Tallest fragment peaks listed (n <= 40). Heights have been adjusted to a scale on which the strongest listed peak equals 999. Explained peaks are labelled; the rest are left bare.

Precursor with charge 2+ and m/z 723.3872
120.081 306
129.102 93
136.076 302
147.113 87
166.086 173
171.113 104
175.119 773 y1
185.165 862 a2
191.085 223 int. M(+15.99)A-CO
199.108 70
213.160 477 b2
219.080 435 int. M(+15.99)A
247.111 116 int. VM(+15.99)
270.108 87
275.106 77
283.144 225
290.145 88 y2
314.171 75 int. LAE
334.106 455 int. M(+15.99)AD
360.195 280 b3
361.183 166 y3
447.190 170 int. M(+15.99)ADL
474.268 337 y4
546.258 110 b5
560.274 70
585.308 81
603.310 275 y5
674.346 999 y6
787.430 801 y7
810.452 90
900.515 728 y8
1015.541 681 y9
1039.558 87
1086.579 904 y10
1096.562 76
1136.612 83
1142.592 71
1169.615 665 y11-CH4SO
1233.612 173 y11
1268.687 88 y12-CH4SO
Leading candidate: LVM(+15.99)ADLLAELADR (99%)
Modifications: oxidation on M3
Precursor error: +0.2 ppm
Share of listed intensity explained: 83%
Bonds covered: 11 of 12
Observed mass: 1444.760 Da
Residues whose order the peaks leave open: L1-V2

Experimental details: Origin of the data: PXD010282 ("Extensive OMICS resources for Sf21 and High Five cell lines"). Organisms in this study: Spodoptera frugiperda and Trichoplusia ni. The sample: strain: Sf21; material: cells; extract: tryptic peptides, high pH reversed-phase prefractionated; method: MaxQuant Andromeda peak list, HCD FTMS. Enzyme used for proteolysis: trypsin. Note that fragments of known charge are reported as if singly charged.